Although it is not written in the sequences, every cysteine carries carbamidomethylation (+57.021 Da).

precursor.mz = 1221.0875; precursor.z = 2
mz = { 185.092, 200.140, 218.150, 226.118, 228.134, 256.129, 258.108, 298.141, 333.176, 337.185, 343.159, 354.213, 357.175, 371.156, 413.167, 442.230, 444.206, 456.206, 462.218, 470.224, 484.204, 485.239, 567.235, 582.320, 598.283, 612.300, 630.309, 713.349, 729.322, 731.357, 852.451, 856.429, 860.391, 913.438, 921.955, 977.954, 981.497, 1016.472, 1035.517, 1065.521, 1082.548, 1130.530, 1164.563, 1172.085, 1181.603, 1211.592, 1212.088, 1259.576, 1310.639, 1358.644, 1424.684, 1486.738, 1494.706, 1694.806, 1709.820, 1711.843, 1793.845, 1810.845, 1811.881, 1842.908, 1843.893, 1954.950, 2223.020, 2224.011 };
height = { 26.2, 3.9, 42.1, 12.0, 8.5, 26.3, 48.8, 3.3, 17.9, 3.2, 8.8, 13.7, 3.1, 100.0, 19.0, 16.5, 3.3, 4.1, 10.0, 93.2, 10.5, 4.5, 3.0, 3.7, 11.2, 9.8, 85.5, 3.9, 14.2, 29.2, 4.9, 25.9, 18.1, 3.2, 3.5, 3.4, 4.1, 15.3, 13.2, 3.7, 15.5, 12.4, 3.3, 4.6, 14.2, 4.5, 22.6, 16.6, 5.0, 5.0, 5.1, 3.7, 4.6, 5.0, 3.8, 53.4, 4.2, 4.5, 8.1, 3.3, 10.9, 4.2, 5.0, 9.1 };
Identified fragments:
mz,ion
200.14,y2-H2O+
218.15,y2+
226.12,internal PQ
228.13,internal VQ
258.11,internal AAD
298.14,internal PAE
333.18,y3+
343.16,internal DVQ
354.21,internal PQK
357.18,internal AADV
413.17,internal PAED
444.21,y4-H2O+
462.22,y4+
484.20,internal PAEDA
582.32,internal PQKVE
612.30,y6-H2O+
630.31,y6+
713.35,b13++
731.36,y7+
856.43,y16++
860.39,y8+
913.44,y17-NH3++
921.96,y17++
1016.47,y10+
1035.52,y19++
1065.52,b10-H2O+
1130.53,y11+
1164.56,b11-H2O+
1212.09,prec-H2O++
1259.58,y12+
1358.64,y13+
1486.74,y14+
1694.81,y16-NH3+
1711.84,y16+
1793.85,b17-H2O+
1811.88,b17+
1842.91,y17+
2224.01,b21+
Peptide: (+43.01)-AAADVQMPQKVENGVETPAEDAK (0.60)
Precursor neutral mass: 2440.160 Da

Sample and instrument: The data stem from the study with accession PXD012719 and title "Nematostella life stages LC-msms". Source species: Nematostella vectensis. The peptides result from digestion with trypsin. Instrument: Q Exactive, HCD.